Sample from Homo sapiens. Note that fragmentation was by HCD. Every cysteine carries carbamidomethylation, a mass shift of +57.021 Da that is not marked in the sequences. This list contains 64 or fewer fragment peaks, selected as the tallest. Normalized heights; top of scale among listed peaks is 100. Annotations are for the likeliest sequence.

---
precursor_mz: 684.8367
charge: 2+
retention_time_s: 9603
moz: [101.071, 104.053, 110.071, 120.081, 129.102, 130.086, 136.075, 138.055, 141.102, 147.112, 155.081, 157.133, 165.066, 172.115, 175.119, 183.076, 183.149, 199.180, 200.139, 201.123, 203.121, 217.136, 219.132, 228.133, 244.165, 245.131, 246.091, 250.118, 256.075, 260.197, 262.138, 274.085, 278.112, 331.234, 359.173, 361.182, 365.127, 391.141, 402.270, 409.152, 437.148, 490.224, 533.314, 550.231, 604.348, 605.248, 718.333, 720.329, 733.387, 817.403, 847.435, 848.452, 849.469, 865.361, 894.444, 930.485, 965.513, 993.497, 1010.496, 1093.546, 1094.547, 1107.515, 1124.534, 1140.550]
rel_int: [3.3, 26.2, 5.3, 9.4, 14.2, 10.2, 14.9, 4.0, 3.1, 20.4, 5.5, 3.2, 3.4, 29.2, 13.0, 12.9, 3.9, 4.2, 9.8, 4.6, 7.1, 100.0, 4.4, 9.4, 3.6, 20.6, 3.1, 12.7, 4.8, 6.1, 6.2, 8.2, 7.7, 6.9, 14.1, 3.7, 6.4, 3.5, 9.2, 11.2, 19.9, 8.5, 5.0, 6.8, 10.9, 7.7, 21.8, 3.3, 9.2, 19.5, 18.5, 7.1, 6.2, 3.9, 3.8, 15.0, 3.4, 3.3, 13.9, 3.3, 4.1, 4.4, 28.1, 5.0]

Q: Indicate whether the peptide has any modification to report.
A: No modifications to list.

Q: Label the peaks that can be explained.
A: 104.053 immonium M, 129.102 y1-H2O, 130.086 y1-NH3, 136.075 immonium Y, 147.112 y1, 200.139 internal-IN-CO, 217.136 a2, 228.133 internal-IN, 245.131 b2, 250.118 internal-NY-CO, 260.197 y2, 278.112 internal-NY, 331.234 y3, 359.173 b3, 402.270 y4, 533.314 y5, 604.348 y6, 733.387 y7, 847.435 y8, 1010.496 y9, 1107.515 y10-NH3, 1124.534 y10

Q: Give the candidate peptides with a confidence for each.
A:
* MINYNEAMAAIK - 99%

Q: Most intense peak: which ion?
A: The signal at m/z 217.136 is annotated a2: the first 2 residues (MI), charge 1+, minus CO.

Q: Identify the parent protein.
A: RNA-binding protein 12B (RBM12B, Q8IXT5), residues 973 to 984.